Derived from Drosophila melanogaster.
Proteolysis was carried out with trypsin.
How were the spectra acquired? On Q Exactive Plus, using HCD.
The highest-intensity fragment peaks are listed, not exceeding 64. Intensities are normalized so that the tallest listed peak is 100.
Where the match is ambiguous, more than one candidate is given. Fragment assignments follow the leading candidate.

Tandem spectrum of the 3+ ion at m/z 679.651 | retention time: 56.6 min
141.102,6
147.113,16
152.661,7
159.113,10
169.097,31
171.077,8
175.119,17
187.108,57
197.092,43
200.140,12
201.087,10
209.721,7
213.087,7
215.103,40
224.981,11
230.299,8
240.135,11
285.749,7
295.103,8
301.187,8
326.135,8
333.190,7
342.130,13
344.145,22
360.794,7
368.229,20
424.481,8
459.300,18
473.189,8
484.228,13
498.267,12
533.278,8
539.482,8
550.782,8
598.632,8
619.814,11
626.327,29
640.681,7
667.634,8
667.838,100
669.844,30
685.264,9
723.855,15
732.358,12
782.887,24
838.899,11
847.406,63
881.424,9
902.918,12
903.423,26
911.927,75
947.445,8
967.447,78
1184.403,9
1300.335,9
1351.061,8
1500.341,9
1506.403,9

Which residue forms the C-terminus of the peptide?
Arginine, R.

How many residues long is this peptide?
Length: 18 residues.

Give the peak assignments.
175.119 y1 +R
498.267 y4 +PPE
626.327 y5 +Q
967.447 y8 +PED
484.228 y8^2
667.838 y12^2
732.358 y13^2 +E
782.887 y14^2 +T
847.406 y15^2 +E
911.927 y16^2 +E
947.445 y17^2 +A
215.103 b2 +[Acetyl]-TA
344.145 b3 +E
473.189 b4 +E
838.899 y15-NH3^2
902.918 y16-H2O^2
197.092 b2-H2O
326.135 b3-H2O
685.264 b6-H2O
187.108 a2
141.102 internal-PA-CO
169.097 internal-PA
200.140 internal-AK
201.087 internal-AE
240.135 internal-PAA
342.130 internal-PED
368.229 internal-PAAK

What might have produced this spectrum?
[Acetyl]-TAEETEPAAKPEDQPPER
Assignment confidence: 85%
Not ruled out: other (prob. 15%)

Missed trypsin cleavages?
No missed sites.

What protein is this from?
Uncharacterized protein, isoform C (Dmel\CG30122, E1JGL8), residues 231 to 248 (other genes whose proteins hold it: 3).

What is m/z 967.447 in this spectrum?
The signal at m/z 967.447 corresponds to y8, namely the last 8 residues (PEDQPPER), charge 1+.

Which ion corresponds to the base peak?
The ion observed at m/z 667.838 is y12^2. It represents the last 12 residues (PAAKPEDQPPER), charge 2+.